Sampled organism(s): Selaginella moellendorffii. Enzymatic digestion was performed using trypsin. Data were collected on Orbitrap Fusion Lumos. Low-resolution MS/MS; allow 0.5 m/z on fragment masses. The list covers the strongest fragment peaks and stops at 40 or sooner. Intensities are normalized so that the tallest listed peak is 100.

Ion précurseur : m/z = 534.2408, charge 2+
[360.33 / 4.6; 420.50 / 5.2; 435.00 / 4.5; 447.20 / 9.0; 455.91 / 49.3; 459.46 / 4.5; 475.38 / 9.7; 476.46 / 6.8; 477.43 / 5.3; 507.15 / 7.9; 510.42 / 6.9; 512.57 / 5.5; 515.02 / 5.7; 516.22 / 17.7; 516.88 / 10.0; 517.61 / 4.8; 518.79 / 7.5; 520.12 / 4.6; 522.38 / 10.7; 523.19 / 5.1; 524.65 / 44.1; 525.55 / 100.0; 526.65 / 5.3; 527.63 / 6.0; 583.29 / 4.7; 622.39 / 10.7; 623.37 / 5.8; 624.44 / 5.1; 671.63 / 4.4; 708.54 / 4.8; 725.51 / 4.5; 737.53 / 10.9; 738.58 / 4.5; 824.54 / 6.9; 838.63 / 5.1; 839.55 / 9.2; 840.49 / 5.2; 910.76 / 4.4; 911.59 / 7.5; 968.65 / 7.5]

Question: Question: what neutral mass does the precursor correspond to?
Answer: A neutral mass of 1066.467 Da follows from (m/z − 1.00728) × 2.

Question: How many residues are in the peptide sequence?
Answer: Peptide length = 10 residues.

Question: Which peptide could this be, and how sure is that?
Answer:
1. VGSSDFDANR, very strong, 99%

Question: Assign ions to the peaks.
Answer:
* 360.33 = y3+
* 475.38 = y4+
* 525.55 = precursor-H2O++
* 622.39 = y5+
* 623.37 = y5+ isotope
* 708.54 = b7+
* 737.53 = y6+
* 738.58 = y6+ isotope
* 824.54 = y7+
* 911.59 = y8+
* 968.65 = y9+

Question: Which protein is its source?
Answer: DUF1499 domain-containing protein (SELMODRAFT_122777, D8SQQ7), residues 125 to 134; number of other genes with the same peptide: 1.

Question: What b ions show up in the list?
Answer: b7.